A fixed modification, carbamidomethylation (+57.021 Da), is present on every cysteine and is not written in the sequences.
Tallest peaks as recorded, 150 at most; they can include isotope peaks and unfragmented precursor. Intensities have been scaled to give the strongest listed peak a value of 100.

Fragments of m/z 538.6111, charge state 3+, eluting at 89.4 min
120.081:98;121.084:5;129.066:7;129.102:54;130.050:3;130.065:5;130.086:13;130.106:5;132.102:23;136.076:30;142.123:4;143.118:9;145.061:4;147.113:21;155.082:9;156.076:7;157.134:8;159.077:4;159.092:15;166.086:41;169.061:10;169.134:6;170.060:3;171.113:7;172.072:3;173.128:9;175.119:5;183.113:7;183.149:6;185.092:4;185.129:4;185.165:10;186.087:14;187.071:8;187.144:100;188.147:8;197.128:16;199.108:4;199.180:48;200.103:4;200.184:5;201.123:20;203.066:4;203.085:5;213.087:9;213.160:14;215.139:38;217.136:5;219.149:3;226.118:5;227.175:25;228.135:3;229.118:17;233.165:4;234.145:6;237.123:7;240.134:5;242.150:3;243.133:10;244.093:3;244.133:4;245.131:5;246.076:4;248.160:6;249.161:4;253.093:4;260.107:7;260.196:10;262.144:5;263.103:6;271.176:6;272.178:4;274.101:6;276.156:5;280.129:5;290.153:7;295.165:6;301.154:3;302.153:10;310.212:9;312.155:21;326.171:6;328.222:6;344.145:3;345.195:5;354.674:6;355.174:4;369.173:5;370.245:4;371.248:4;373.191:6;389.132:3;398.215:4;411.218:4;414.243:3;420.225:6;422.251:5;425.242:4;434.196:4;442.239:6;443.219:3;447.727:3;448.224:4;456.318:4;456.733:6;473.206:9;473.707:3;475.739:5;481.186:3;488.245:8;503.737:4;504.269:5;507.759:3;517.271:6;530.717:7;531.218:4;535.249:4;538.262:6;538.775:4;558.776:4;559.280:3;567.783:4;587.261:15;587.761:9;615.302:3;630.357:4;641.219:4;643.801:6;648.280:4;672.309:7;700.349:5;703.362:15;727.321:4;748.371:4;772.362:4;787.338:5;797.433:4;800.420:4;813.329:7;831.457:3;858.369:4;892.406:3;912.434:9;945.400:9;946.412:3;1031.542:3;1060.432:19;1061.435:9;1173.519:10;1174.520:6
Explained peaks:
  129.102 y1-H2O
  130.086 y1-NH3
  147.113 y1
  159.092 immonium W
  187.144 a2
  188.147 a2 isotope
  197.128 b2-H2O
  215.139 b2
  234.145 y2
  274.101 internal-DSA
  310.212 b3-H2O
  328.222 b3
  389.132 internal-DSAD
  420.225 y3
  473.206 y8 2+
  473.707 y8 2+ isotope
  530.717 y9 2+
  531.218 y9 2+ isotope
  535.249 y4
  587.261 y10 2+
  587.761 y10 2+ isotope
  643.801 y11 2+
  672.309 y5
  700.349 y12 2+
  748.371 y13-NH3 2+
  787.338 y6
  858.369 y7
  945.400 y8
  1060.432 y9
  1061.435 y9 isotope
  1173.519 y10
  1174.520 y10 isotope
Candidates:
  TLLIIDSADHDWSK (prob. 99%)
Calculated monoisotopic mass: 1612.8097 Da; Protein match: Uncharacterized protein (NEMVEDRAFT_v1g110232, A7S9R2); Species: Nematostella vectensis; Observed mass: 1612.811 Da; Order not shown by the fragments: T1-L2

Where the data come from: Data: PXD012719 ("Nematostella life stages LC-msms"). The sample is from Nematostella vectensis. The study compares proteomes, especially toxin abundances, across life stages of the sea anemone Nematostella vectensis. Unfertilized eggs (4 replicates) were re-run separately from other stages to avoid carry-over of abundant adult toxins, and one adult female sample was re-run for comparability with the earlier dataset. Digested with trypsin. Fragment spectra were generated by HCD and measured on Q Exactive.